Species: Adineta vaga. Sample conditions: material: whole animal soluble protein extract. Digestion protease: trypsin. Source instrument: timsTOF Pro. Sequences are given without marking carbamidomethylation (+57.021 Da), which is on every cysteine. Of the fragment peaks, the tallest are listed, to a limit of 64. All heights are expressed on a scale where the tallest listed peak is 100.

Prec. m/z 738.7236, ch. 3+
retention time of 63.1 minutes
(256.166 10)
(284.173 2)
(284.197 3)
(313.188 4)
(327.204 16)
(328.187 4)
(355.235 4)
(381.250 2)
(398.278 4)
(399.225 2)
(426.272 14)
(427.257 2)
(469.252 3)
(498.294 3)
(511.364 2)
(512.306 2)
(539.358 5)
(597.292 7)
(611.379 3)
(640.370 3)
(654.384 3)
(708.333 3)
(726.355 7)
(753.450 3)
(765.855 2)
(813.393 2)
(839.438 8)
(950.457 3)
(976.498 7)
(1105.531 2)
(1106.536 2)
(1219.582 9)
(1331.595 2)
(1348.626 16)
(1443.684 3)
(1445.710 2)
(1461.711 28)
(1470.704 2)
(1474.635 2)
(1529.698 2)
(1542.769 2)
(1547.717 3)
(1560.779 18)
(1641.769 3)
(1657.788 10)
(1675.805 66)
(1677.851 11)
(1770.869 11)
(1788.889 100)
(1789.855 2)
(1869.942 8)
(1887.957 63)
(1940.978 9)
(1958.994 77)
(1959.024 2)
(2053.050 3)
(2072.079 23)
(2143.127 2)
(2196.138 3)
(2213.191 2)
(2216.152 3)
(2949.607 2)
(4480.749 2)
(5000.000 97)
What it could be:
1. AAIAVLDVIENEHLQENAHK (prob. 0.99)
Modifications: none
Calculated monoisotopic mass: 2213.1440 Da
Error: +2.2 ppm
Bonds covered: 16 of 19
Neutral mass: 2213.149 Da
Order not fixed by the main ion series: Q15-E16, N17-A18, H19-K20
Explained peaks:
284.17 → y2 +HK
469.25 → y4 +NA
726.36 → y6 +QE
839.44 → y7 +L
976.50 → y8 +H
1105.53 → y9 +E
1219.58 → y10 +N
1348.63 → y11 +E
1461.71 → y12 +I
1560.78 → y13 +V
1675.81 → y14 +D
1788.89 → y15 +L
1887.96 → y16 +V
1958.99 → y17 +A
2072.08 → y18 +I
2143.13 → y19 +A
256.17 → b3 +AAI
327.20 → b4 +A
426.27 → b5 +V
539.36 → b6 +L
654.38 → b7 +D
753.45 → b8 +V
1331.60 → y11-NH3
1542.77 → y13-H2O
1657.79 → y14-H2O
1770.87 → y15-H2O
1869.94 → y16-H2O
1940.98 → y17-H2O
398.28 → a5
511.36 → a6
284.20 → internal IAV
328.19 → internal VLD
355.24 → internal AIAV
399.23 → internal AVLD
427.26 → internal VLDV
1106.54 → y9 M+1